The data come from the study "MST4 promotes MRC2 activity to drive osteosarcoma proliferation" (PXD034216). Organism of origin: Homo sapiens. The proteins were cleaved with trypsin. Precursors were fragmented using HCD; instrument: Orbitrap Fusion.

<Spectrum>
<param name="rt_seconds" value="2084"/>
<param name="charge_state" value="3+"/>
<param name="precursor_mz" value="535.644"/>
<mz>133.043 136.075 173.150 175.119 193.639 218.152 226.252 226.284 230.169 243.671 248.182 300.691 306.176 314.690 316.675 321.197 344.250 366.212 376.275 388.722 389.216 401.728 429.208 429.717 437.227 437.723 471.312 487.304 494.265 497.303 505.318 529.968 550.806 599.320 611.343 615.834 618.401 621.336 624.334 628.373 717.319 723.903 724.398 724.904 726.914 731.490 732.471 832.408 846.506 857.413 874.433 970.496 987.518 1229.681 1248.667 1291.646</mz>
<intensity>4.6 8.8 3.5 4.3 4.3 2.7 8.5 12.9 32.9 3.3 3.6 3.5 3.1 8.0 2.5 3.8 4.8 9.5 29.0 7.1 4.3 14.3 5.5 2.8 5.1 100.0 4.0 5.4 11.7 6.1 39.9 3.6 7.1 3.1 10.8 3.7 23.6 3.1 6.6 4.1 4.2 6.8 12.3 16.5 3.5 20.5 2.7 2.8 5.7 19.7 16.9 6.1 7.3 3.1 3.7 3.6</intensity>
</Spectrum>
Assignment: [TMT6plex]-RQNMDLLEK[TMT6plex] (firm, 99%)
Modifications: a TMT 6/10/11-plex tag on the N-terminus and a TMT 6/10/11-plex tag on K9
Backbone bonds with an ion: 7 of 8
Source protein: TBC1 domain family member 4 (TBC1D4, O60343)
Protein's organism: Homo sapiens
Observed mass: 1603.910 Da
Fragment annotation: 193.64 b1++, 230.17 whole tag, 306.18 b3-NH3++, 314.69 b3++, 376.28 y1, 429.21 b5-NH3++, 437.72 b5++, 487.30 y2-H2O, 494.27 b6++, 497.30 b2-NH3, 505.32 y2, 529.97 p-NH3+++, 550.81 b7++, 611.34 b3-NH3, 618.40 y3, 628.37 b3, 731.49 y4, 846.51 y5, 857.41 b5-NH3, 874.43 b5, 970.50 b6-NH3, 987.52 b6